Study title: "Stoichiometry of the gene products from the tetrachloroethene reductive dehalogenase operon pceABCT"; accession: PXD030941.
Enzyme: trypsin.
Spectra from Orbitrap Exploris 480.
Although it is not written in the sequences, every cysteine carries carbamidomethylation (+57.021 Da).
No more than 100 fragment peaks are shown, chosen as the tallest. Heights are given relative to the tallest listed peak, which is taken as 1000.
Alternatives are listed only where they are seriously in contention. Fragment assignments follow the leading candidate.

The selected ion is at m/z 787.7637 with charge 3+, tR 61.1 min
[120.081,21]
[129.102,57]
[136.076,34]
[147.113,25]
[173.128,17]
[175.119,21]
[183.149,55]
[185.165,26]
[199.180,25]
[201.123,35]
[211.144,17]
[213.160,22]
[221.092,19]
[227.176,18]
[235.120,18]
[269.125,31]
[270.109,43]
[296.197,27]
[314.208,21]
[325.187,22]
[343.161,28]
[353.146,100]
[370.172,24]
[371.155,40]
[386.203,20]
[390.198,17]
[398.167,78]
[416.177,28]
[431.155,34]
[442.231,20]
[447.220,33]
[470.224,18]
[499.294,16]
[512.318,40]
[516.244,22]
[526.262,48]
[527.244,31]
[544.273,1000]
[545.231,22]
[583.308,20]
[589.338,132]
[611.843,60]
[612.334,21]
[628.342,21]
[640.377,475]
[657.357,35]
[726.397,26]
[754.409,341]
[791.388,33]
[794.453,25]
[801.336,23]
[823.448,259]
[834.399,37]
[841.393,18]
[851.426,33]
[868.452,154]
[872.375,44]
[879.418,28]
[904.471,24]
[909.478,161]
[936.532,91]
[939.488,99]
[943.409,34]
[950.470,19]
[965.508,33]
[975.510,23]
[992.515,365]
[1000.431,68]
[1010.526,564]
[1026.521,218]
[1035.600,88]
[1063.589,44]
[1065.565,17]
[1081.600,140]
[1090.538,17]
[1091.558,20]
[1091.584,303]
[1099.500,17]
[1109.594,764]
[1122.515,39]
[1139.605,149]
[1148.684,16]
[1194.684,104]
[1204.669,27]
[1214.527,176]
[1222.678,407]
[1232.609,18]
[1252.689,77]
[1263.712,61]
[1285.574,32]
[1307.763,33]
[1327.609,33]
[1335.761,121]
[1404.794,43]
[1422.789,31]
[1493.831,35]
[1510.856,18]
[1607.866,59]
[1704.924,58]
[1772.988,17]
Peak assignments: y_1 +K (147.113); y_3 +NE (390.198); y_4 +G (447.220); y_5 +P (544.273); y_6 +I (657.357); y_7 +P (754.409); y_8 +N (868.452); y_9 +A (939.488); y_10 +S (1026.521); y_11 +I (1139.605); y_12 +I (1252.689); b_4 (512.318); b_5 +Q (640.377); b_7 +PG (794.453); b_8 +D (909.478); b_9 +T (1010.526); b_10 +V (1109.594); b_11 +I (1222.678); b_11++ (611.843); b_12 +I (1335.761); b_13 +S (1422.789); b_14 +A (1493.831); b_15 +N (1607.866); b_16 +P (1704.924); y_1-H2O (129.102); y_5-H2O (526.262); y_5-NH3 (527.244); y_8-NH3 (851.426); b_9-H2O (992.515); b_10-H2O (1091.584); b_11-H2O (1204.669); b_13-H2O (1404.794); a_10 (1081.600); a_11 (1194.684); a_12 (1307.763); int TV-CO (173.128); int PI-CO (183.149); int VI-CO (185.165); int II-CO (199.180); int TV (201.123); int PI (211.144); int VI (213.160); int II (227.176); int PGN (269.125); int PGD (270.109); int TVI-H2O (296.197); int TVI (314.208); int NPI (325.187); int SANP (370.172); int PGDT (371.155); int ISAN (386.203); int QPGD (398.167); int PGDTV (470.224); int PGDTVI (583.308)
Candidate peptides:
* RIEIQPGDTVIISANPIPGNEK (secure)
Elemental formula: C103H173N29O34; Calculated mass: 2360.2700 Da; Error: -0.3 ppm; Cleavages seen: 16 of 21; Residues the ladder does not order: R1-I4, P6-G7, N20-E21